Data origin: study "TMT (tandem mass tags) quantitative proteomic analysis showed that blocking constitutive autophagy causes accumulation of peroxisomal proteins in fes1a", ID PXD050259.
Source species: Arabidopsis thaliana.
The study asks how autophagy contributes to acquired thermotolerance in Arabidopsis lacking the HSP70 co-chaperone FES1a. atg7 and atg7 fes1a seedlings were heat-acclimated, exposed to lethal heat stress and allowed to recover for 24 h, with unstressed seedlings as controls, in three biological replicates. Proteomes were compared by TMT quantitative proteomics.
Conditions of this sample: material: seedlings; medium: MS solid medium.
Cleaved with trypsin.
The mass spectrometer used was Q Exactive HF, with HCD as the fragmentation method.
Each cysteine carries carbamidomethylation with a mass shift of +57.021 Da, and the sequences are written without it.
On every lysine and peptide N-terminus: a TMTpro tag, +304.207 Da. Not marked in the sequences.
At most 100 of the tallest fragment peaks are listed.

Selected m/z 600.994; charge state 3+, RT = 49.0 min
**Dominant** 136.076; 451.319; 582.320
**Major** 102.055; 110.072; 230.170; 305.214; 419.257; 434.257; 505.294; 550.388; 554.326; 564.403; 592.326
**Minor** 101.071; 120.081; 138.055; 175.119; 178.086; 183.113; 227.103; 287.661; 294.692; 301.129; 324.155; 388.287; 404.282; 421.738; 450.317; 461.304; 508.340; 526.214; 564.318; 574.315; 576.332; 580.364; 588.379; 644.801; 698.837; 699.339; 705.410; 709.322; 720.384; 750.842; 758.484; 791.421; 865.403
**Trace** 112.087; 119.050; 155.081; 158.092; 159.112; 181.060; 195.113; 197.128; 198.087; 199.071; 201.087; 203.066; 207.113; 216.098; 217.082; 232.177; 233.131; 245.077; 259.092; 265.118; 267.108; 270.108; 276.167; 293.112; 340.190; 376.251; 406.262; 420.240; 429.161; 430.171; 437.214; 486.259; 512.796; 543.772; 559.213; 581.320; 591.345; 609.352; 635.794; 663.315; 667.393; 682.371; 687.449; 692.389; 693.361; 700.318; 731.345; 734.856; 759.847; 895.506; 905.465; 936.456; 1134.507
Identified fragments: 451.319 is y(1) | 550.388 is y(2) | 699.339 is y(10)++ | 404.282 is b(1) | 564.318 is b(2) | 693.361 is b(3) | 865.403 is b(5) | 936.456 is b(6) | 1134.507 is b(8)-H2O | 102.055 is Imm-E | 305.214 is cleaved tag
Candidates: {"VCEGDAESVVK": "near certain"}
Modified residues: only the fixed ones
Chemical formula: C64[13C]14H131N15[15N]4O26S
Intensity explained: 23%
Probably mixed in: EASQAYEEYHEAVHK (4+, m/z 600.56): 505.294 is b(2) | 588.379 is y(2) | 592.326 is b(3) | 687.449 is y(3) | 720.384 is b(4) | 758.484 is y(4) | 791.421 is b(5)